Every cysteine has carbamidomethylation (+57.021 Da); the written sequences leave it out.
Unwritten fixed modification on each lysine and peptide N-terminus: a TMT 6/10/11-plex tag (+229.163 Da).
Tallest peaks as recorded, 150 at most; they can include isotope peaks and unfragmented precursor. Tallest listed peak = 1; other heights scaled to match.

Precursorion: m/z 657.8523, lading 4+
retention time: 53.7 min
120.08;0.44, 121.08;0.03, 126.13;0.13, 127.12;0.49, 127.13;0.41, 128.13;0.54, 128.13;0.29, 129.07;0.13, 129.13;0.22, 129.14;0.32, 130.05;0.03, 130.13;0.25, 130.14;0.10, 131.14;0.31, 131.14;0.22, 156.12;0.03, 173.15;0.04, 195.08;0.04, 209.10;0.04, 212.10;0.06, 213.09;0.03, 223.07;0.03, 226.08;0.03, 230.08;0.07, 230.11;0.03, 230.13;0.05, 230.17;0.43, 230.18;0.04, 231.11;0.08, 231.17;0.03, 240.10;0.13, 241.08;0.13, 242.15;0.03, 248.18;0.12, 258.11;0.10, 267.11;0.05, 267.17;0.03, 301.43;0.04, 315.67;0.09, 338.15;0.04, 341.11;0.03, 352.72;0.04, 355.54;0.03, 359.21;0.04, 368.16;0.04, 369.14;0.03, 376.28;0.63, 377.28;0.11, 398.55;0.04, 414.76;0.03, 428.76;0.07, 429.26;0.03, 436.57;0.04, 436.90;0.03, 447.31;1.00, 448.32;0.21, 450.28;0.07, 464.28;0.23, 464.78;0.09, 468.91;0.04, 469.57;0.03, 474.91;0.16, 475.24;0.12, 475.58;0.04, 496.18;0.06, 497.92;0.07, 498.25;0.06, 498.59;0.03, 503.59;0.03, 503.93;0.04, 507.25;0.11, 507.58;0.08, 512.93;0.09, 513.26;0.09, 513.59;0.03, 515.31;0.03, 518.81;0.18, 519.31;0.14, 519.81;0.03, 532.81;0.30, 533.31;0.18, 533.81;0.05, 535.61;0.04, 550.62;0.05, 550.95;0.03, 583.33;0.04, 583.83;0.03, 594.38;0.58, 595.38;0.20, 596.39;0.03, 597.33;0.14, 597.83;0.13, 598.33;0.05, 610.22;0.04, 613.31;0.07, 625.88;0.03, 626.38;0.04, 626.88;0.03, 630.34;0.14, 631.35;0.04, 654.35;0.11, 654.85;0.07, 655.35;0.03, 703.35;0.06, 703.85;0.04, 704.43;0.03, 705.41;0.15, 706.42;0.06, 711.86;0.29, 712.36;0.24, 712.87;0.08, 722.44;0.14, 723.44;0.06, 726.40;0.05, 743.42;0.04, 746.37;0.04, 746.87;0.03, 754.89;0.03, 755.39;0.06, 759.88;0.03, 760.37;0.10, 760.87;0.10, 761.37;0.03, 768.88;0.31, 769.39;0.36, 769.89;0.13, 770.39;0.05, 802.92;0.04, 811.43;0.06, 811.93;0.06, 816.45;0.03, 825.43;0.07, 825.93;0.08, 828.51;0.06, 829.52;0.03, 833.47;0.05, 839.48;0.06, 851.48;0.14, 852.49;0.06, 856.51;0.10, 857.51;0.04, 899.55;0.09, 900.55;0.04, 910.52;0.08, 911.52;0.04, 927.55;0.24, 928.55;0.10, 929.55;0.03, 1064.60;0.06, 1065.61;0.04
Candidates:
1. ERDILAHENDNLQEQFAK (confidence 99%)
Elemental formula: C108[13C]8H184N30[15N]2O37
Theoretical neutral mass: 2627.3709 Da
Explained intensity: 84%
Bond coverage: 17 of 17
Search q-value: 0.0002
Source protein: Testis-specific gene 10 protein (Tsga10, Q6NY15)
Residues the ladder does not order: none
Ion assignments: imm. F = 120.08, imm. F iso1 = 121.08, tag reporter = 126.13, tag reporter = 127.12, tag reporter = 127.13, tag reporter = 128.13, tag reporter = 128.13, tag reporter = 129.13, tag reporter = 129.14, tag reporter = 130.13, tag reporter = 130.14, tag reporter = 131.14, tag reporter = 131.14, AH internal = 209.10, ND internal = 230.08, QE-CO internal = 230.11, whole tag = 230.17, whole tag iso1 = 231.17, QE-H2O internal = 240.10, LQ internal = 242.15, QE internal = 258.11, HE internal = 267.11, b(3)(2+) = 315.67, AHE internal = 338.15, b(7)(3+) = 355.54, b(1) = 359.21, y(1) = 376.28, y(1) iso1 = 377.28, b(8)(3+) = 398.55, b(5)(2+) = 428.76, b(5)(2+) iso1 = 429.26, b(9)(3+) = 436.57, b(9)(3+) iso1 = 436.90, y(2) = 447.31, y(2) iso1 = 448.32, b(6)(2+) = 464.28, b(6)(2+) iso1 = 464.78, b(10)(3+) = 474.91, b(10)(3+) iso1 = 475.24, b(10)(3+) iso2 = 475.58, HEND internal = 496.18, b(11)(3+) = 512.93, b(11)(3+) iso1 = 513.26, b(11)(3+) iso2 = 513.59, b(2) = 515.31, b(7)(2+) = 532.81, b(7)(2+) iso1 = 533.31, b(7)(2+) iso2 = 533.81, b(12)(3+) = 550.62, b(12)(3+) iso1 = 550.95, y(3) = 594.38, y(3) iso1 = 595.38, y(3) iso2 = 596.39, b(8)(2+) = 597.33, b(8)(2+) iso1 = 597.83, b(8)(2+) iso2 = 598.33, b(3)-NH3 = 613.31, b(3) = 630.34, b(3) iso1 = 631.35, b(9)(2+) = 654.35, b(9)(2+) iso1 = 654.85, b(9)(2+) iso2 = 655.35, b(10)-NH3(2+) = 703.35, b(10)-NH3(2+) iso1 = 703.85, y(4)-H2O = 704.43, y(4)-NH3 = 705.41, y(4)-NH3 iso1 = 706.42, b(10)(2+) = 711.86, b(10)(2+) iso1 = 712.36, b(10)(2+) iso2 = 712.87, y(4) = 722.44, y(4) iso1 = 723.44, b(4)-NH3 = 726.40, b(4) = 743.42, b(11)-H2O(2+) = 759.88, b(11)-NH3(2+) = 760.37, b(11)-NH3(2+) iso1 = 760.87, b(11)-NH3(2+) iso2 = 761.37, b(11)(2+) = 768.88, b(11)(2+) iso1 = 769.39, b(11)(2+) iso2 = 769.89, b(11)(2+) iso3 = 770.39, b(12)(2+) = 825.43, b(12)(2+) iso1 = 825.93, a(5) = 828.51, a(5) iso1 = 829.52, y(5)-H2O = 833.47, b(5)-NH3 = 839.48, y(5) = 851.48, y(5) iso1 = 852.49, b(5) = 856.51, b(5) iso1 = 857.51, a(6) = 899.55, a(6) iso1 = 900.55, b(6)-NH3 = 910.52, b(6)-NH3 iso1 = 911.52, b(6) = 927.55, b(6) iso1 = 928.55, b(6) iso2 = 929.55, b(7) = 1064.60, b(7) iso1 = 1065.61

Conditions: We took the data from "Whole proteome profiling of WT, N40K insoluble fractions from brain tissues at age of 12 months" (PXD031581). Species of origin: Mus musculus. Conditions of this sample: run type: fraction series; material: hippocampus; time: 12 months of age; extract: RIPA-insoluble fraction (8 M urea, 2% SDS); tmt mix: wild type and N40K transgenic; fraction: 28. Digestion was done with trypsin. Instrument and fragmentation method: Q Exactive HF, HCD.